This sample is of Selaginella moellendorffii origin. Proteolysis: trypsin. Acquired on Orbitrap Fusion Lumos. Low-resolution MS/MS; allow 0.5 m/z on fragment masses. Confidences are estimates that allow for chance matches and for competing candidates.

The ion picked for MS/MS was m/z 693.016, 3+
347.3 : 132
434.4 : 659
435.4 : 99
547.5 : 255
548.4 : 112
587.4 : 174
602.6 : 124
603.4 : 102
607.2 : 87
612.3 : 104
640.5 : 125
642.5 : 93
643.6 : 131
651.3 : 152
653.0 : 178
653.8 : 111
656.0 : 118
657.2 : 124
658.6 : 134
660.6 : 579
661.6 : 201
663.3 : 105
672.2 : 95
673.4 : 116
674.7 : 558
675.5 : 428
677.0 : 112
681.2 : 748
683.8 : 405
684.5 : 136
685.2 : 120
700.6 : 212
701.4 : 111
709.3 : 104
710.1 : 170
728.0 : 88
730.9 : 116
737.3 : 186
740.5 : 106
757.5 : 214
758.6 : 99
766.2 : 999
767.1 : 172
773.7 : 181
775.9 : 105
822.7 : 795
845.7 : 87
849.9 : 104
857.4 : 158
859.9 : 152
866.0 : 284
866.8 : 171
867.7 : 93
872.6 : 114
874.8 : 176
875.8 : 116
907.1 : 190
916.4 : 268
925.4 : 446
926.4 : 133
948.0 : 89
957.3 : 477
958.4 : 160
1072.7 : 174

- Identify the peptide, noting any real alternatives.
  DLDNEAVDAEMTLILSTVK, probability 99%

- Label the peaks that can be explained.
  347.3 y(3); 434.4 y(4); 435.4 y(4) isotope; 547.5 y(5); 548.4 y(5) isotope; 587.4 b(5); 602.6 b(11) 2+; 653.0 b(12) 2+; 660.6 y(6); 661.6 y(6) isotope; 757.5 b(7); 758.6 b(7) isotope; 766.2 b(14) 2+; 773.7 y(7); 822.7 b(15) 2+; 866.0 b(16) 2+; 872.6 b(8); 874.8 y(8); 875.8 y(8) isotope; 925.4 y(17) 2+; 957.3 b(18)-H2O 2+; 1072.7 b(10)